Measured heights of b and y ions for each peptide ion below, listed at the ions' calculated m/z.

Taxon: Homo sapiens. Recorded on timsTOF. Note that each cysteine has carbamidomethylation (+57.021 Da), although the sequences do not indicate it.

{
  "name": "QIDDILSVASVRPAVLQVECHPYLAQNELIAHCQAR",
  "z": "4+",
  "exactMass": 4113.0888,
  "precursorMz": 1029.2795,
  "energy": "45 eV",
  "mz": [357.18, 472.20, 549.28, 585.29, 671.30, 698.37, 742.34, 785.40, 855.43, 892.45, 955.51, 1211.59, 1452.26],
  "height": [75, 86, 97, 76, 45, 30, 60, 38, 47, 100, 48, 23, 42],
  "ion": ["b3", "b4", "y9(2+)", "b5", "y5", "b6", "y6", "b7", "y7", "y15(2+)", "b9", "y10", "b26(2+)"]
}

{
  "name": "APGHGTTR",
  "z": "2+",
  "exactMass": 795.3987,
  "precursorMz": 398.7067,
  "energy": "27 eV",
  "mz": [175.12, 276.17, 377.21, 521.25, 622.29, 725.37],
  "height": [100, 69, 91, 98, 68, 64],
  "ion": ["y1", "y2", "y3", "b6", "b7", "y7"]
}

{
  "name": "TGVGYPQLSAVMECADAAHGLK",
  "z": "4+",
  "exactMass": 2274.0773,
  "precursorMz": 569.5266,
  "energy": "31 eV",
  "mz": [478.23, 525.31, 536.25, 575.28, 596.35, 703.34, 711.38, 730.34, 816.43],
  "height": [41, 47, 89, 60, 100, 73, 53, 97, 99],
  "ion": ["b5", "y5", "y10(2+)", "b6", "y6", "b7", "y7", "y14(2+)", "b8"]
}

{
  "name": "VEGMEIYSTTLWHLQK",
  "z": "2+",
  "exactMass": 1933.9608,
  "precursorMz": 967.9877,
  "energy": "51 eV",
  "mz": [229.12, 275.17, 286.14, 388.26, 417.18, 525.31, 546.22, 659.31, 711.39, 822.37, 824.48, 909.40, 925.53, 1026.57, 1113.61, 1276.67, 1389.75, 1518.80],
  "height": [62, 63, 97, 44, 46, 66, 100, 66, 62, 20, 39, 63, 75, 46, 24, 16, 8, 39],
  "ion": ["b2", "y2", "b3", "y3", "b4", "y4", "b5", "b6", "y5", "b7", "y6", "b8", "y7", "y8", "y9", "y10", "y11", "y12"]
}

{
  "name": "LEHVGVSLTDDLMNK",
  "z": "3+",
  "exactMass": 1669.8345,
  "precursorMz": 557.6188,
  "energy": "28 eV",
  "mz": [380.19, 392.20, 468.76, 479.26, 505.28, 536.28, 620.31, 635.35, 722.38, 735.33, 835.47, 836.38, 949.47, 1036.50],
  "height": [30, 26, 64, 38, 29, 36, 31, 19, 46, 100, 31, 86, 27, 10],
  "ion": ["b3", "y3", "b9(2+)", "b4", "y4", "b5", "y5", "b6", "b7", "y6", "b8", "y7", "y8", "y9"]
}

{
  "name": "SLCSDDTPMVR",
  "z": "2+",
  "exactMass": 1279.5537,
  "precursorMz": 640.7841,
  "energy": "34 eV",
  "mz": [274.19, 361.15, 405.23, 502.28, 603.33, 718.36, 833.38, 920.41, 1080.44],
  "height": [52, 67, 57, 59, 83, 39, 100, 95, 55],
  "ion": ["y2", "b3", "y3", "y4", "y5", "y6", "y7", "y8", "y9"]
}

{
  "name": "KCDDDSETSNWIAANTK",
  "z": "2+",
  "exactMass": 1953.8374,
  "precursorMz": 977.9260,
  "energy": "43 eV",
  "mz": [433.24, 504.28, 519.19, 617.36, 803.44, 1004.52, 1152.41, 1522.61],
  "height": [99, 87, 86, 45, 64, 100, 61, 43],
  "ion": ["y4", "y5", "b4", "y6", "y7", "y9", "b10", "b13"]
}

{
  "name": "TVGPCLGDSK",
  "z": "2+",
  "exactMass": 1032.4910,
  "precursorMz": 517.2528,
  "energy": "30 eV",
  "mz": [234.14, 349.17, 406.19, 515.23, 519.28, 628.31, 679.31, 776.36, 833.38, 932.45],
  "height": [25, 41, 89, 49, 56, 38, 54, 100, 76, 25],
  "ion": ["y2", "y3", "y4", "b5", "y5", "b6", "y6", "y7", "y8", "y9"]
}

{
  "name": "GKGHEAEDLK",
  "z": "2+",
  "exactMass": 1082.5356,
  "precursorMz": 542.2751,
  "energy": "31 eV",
  "mz": [380.20, 504.27, 575.30, 704.35, 709.33, 824.35, 841.41, 898.43, 937.44],
  "height": [35, 78, 53, 59, 37, 41, 100, 56, 34],
  "ion": ["b4", "y4", "y5", "y6", "b7", "b8", "y7", "y8", "b9"]
}

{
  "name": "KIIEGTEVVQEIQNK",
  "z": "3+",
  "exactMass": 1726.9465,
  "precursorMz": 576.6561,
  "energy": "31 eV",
  "mz": [485.28, 502.30, 631.34, 642.38, 759.40, 771.42, 858.47, 870.49],
  "height": [41, 39, 53, 66, 25, 100, 56, 32],
  "ion": ["b9(2+)", "y4", "y5", "b6", "y6", "b7", "y7", "b8"]
}

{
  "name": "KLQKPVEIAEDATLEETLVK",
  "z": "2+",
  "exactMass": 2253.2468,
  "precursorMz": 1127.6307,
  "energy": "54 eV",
  "mz": [370.24, 460.31, 498.34, 595.39, 718.40, 823.50, 932.53, 936.59, 1003.57, 1007.62, 1318.67],
  "height": [100, 79, 47, 47, 43, 64, 45, 36, 44, 25, 34],
  "ion": ["b3", "y4", "b4", "b5", "y6", "b7", "y8", "b8", "y9", "b9", "y12"]
}

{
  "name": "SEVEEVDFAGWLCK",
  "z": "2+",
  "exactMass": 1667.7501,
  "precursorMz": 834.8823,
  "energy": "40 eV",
  "mz": [217.08, 307.14, 316.15, 420.23, 445.19, 574.24, 606.31, 663.33, 673.30, 734.37, 788.33, 881.43, 996.46, 1095.53, 1224.57, 1353.61, 1452.68],
  "height": [53, 56, 52, 68, 26, 100, 45, 11, 40, 37, 49, 29, 65, 36, 34, 32, 11],
  "ion": ["b2", "y2", "b3", "y3", "b4", "b5", "y4", "y5", "b6", "y6", "b7", "y7", "y8", "y9", "y10", "y11", "y12"]
}